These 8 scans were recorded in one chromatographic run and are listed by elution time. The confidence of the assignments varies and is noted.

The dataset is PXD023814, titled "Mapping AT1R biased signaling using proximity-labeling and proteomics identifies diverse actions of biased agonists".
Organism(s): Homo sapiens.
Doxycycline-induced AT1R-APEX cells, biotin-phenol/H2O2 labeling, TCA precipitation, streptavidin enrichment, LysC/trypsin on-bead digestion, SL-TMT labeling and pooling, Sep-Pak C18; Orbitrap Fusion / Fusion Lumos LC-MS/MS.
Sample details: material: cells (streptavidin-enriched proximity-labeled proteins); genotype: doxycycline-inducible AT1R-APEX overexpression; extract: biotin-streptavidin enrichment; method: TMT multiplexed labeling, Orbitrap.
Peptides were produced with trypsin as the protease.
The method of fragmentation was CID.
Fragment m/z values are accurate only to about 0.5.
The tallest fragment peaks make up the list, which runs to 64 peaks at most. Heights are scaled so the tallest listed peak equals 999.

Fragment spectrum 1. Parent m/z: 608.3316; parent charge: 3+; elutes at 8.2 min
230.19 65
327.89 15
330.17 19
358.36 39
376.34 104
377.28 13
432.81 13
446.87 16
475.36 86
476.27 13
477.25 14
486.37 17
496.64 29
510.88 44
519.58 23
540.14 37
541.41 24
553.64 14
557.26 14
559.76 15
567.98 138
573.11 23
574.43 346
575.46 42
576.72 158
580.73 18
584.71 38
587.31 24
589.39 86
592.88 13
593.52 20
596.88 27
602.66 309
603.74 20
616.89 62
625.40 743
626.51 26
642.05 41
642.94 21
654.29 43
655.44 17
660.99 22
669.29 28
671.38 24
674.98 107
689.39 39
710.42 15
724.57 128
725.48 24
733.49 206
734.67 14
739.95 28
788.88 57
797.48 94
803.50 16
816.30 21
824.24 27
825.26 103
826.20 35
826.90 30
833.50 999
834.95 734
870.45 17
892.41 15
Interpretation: [TMT6plex]-QQQQQQNDVVK[TMT6plex], carrying a sodium ion in place of a proton (+21.982 Da) at an undetermined site
Certainty: 90%
Other candidates: none
Protein match: Ras-related protein Rab-35 (RAB35, Q15286); Taxon: Homo sapiens; Neutral mass: 1821.973 Da
Peak annotations:
  376.34 y1
  475.36 y2
  574.43 y3
  541.41 y7 2+
  669.29 y9 2+
  733.49 y10 2+
  870.45 b5
  625.40 b8 2+
  674.98 b9 2+
  724.57 b10 2+ or y10-H2O 2+
  602.66 parent-H2O 3+
  377.28 y1 M+1
  476.27 y2 M+1
  575.46 y3 M+1

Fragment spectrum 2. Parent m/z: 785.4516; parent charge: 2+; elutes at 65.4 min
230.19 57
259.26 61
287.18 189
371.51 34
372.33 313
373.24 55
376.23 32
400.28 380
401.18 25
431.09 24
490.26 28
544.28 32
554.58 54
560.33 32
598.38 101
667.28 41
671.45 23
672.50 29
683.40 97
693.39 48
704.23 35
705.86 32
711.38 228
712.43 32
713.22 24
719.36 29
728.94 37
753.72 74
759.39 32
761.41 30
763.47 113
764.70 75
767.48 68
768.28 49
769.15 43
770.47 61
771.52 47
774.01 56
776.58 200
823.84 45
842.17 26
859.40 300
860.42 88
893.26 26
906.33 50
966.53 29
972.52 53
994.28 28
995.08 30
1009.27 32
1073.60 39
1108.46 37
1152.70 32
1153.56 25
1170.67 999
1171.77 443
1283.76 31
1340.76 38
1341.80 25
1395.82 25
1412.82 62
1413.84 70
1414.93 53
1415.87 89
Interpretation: [TMT6plex]-GIPTLPWSGSGLR
Certainty: 99%
Other candidates: none
Protein match: Acetyl-CoA carboxylase 1 (ACACA, Q13085); Taxon: Homo sapiens; Neutral mass: 1568.889 Da; Termini: one end was not made by the enzyme
Peak annotations:
  859.40 y8
  972.52 y9
  1073.60 y10
  1170.67 y11
  1283.76 y12
  287.18 b1
  400.28 b2
  598.38 b4
  711.38 b5
  1395.82 b12
  1152.70 y11-H2O
  693.39 b5-H2O
  259.26 a1
  372.33 a2
  683.40 a5
  776.58 parent-H2O 2+
  401.18 b2 M+1
  712.43 b5 M+1
  860.42 y8 M+1
  1171.77 y11 M+1

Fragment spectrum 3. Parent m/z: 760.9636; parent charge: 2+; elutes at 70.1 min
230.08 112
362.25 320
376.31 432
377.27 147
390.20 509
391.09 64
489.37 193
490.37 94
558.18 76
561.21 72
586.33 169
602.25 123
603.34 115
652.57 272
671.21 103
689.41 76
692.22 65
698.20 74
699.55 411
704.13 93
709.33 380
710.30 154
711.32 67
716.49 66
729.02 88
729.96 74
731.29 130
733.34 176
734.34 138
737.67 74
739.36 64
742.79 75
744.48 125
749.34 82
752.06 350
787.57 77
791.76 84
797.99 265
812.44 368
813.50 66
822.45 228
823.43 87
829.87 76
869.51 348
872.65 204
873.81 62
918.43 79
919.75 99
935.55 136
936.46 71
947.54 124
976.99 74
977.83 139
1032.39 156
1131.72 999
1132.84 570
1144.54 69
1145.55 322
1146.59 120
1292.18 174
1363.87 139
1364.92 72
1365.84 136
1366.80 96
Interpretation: [TMT6plex]-C[Carbamidomethyl]PVLLGPPLLGR
Certainty: 80%
Other candidates: none
Neutral mass: 1519.913 Da
Peak annotations:
  652.57 y6
  709.33 y7
  822.45 y8
  935.55 y9
  1131.72 y11
  390.20 b1
  586.33 b3
  699.55 b4
  812.44 b5
  869.51 b6
  918.43 y9-NH3
  362.25 a1
  558.18 a3
  752.06 parent-H2O 2+
  391.09 b1 M+1
  710.30 y7 M+1
  813.50 b5 M+1
  823.43 y8 M+1
  936.46 y9 M+1
  1132.84 y11 M+1

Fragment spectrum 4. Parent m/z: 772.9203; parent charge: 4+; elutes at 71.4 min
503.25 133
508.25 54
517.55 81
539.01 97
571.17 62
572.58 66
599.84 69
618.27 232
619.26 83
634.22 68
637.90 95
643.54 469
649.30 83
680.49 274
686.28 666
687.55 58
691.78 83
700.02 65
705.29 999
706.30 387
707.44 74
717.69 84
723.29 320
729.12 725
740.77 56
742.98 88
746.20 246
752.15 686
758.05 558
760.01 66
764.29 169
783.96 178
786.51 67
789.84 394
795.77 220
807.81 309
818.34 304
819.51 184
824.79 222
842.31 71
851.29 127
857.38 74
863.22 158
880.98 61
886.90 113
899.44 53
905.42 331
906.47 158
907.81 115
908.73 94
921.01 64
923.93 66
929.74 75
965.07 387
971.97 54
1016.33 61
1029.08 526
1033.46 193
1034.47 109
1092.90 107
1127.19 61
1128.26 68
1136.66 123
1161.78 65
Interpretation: SEIDNVK[TMT6plex]K[TMT6plex]QISNLQQSISDAEQR
Certainty: 99%
Other candidates: none
Protein match: Keratin, type II cytoskeletal 1 (KRT1, P04264); Taxon: Homo sapiens; Neutral mass: 3087.652 Da
Peak annotations:
  503.25 y4
  618.27 y5
  705.29 y6
  818.34 y7
  905.42 y8
  1033.46 y9
  637.90 y11 2+
  807.81 b10 2+
  851.29 b11 2+
  643.54 b13 3+
  1029.08 b14 2+
  1092.90 b15 2+
  729.12 b15 3+
  758.05 b16 3+
  795.77 b17 3+
  824.79 b18 3+
  1127.19 b16-H2O 2+
  619.26 y5 M+1
  706.30 y6 M+1
  819.51 y7 M+1
  906.47 y8 M+1
  1034.47 y9 M+1

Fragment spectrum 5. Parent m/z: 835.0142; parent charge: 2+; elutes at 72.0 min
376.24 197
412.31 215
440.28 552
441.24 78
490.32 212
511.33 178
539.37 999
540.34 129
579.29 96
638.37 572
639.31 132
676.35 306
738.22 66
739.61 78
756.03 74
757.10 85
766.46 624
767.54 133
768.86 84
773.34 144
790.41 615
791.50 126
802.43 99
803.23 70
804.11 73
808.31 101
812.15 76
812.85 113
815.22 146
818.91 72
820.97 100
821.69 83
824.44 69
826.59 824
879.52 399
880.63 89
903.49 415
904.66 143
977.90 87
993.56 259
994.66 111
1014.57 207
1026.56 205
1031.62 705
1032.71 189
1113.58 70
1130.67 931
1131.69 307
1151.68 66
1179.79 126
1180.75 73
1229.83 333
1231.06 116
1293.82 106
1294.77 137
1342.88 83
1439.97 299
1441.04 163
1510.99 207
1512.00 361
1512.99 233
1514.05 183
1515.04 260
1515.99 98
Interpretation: [TMT6plex]-PLVVQLNWNK[TMT6plex]
Certainty: 99%
Other candidates: none
Protein match: Afadin (AFDN, P55196); Taxon: Homo sapiens; Neutral mass: 1668.014 Da
Peak annotations:
  376.24 y1
  490.32 y2
  676.35 y3
  790.41 y4
  903.49 y5
  1031.62 y6
  1130.67 y7
  1229.83 y8
  1342.88 y9
  440.28 b2
  539.37 b3
  638.37 b4
  766.46 b5
  879.52 b6
  993.56 b7
  1179.79 b8
  1293.82 b9
  773.34 y4-NH3
  1014.57 y6-NH3
  1113.58 y7-NH3
  412.31 a2
  511.33 a3
  1151.68 a8
  441.24 b2 M+1
  540.34 b3 M+1
  639.31 b4 M+1
  767.54 b5 M+1
  791.50 y4 M+1
  880.63 b6 M+1
  904.66 y5 M+1
  994.66 b7 M+1
  1032.71 y6 M+1
  1131.69 y7 M+1
  1180.75 b8 M+1

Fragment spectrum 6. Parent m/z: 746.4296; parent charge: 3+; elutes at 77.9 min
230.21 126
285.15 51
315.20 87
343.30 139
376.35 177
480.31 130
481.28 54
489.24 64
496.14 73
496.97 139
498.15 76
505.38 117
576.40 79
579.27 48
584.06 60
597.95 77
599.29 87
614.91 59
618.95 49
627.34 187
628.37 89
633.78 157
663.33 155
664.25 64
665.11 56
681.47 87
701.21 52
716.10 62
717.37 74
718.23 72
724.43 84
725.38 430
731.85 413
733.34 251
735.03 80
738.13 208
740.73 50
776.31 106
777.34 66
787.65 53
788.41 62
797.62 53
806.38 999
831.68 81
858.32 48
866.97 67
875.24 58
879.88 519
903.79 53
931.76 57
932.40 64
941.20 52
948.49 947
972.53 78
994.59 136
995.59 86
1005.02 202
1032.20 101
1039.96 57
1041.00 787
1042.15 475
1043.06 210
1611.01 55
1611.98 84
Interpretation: unassigned
Neutral mass: 2236.267 Da

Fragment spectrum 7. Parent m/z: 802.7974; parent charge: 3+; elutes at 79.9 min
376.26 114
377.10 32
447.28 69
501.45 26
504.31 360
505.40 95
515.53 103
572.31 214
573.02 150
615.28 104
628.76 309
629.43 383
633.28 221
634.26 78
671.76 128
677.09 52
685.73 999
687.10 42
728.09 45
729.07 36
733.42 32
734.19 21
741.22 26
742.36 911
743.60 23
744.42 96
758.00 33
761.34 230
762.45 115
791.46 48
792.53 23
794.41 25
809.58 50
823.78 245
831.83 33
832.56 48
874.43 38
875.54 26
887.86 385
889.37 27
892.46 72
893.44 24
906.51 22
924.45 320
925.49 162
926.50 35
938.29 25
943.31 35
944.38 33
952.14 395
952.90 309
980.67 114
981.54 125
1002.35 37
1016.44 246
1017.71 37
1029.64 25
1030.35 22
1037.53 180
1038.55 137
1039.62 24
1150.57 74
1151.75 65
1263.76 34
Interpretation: [TMT6plex]-YAITTLHNLLLYQEGAK[TMT6plex]
Certainty: 99%
Other candidates: none
Protein match: Junction plakoglobin (JUP, P14923); Taxon: Homo sapiens; Neutral mass: 2405.370 Da; Termini: one end was not made by the enzyme
Peak annotations:
  376.26 y1
  447.28 y2
  504.31 y3
  633.28 y4
  761.34 y5
  924.45 y6
  1037.53 y7
  1150.57 y8
  1263.76 y9
  758.00 y11 2+
  892.46 b6
  1029.64 b7
  515.53 b7 2+
  572.31 b8 2+
  628.76 b9 2+
  685.73 b10 2+
  742.36 b11 2+
  823.78 b12 2+
  887.86 b13 2+
  952.14 b14 2+
  980.67 b15 2+
  1016.44 b16 2+
  615.28 y4-H2O
  744.42 y5-NH3
  874.43 b6-H2O
  377.10 y1 M+1
  505.40 y3 M+1
  634.26 y4 M+1
  762.45 y5 M+1
  875.54 b6-H2O M+1
  893.44 b6 M+1
  925.49 y6 M+1
  1038.55 y7 M+1
  1151.75 y8 M+1

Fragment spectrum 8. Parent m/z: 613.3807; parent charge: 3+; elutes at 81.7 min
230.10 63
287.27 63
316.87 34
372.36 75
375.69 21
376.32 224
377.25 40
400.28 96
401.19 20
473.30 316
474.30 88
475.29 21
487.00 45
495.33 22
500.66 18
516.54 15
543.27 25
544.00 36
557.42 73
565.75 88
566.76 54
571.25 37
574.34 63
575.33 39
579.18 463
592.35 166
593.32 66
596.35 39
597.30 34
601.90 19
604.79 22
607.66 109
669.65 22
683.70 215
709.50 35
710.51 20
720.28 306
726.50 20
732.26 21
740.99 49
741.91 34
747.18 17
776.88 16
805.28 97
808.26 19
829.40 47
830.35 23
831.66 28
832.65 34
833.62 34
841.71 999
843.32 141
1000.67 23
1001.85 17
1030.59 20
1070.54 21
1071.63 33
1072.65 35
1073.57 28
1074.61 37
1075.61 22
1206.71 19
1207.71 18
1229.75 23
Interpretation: no peptide assigned
Neutral mass: 1837.120 Da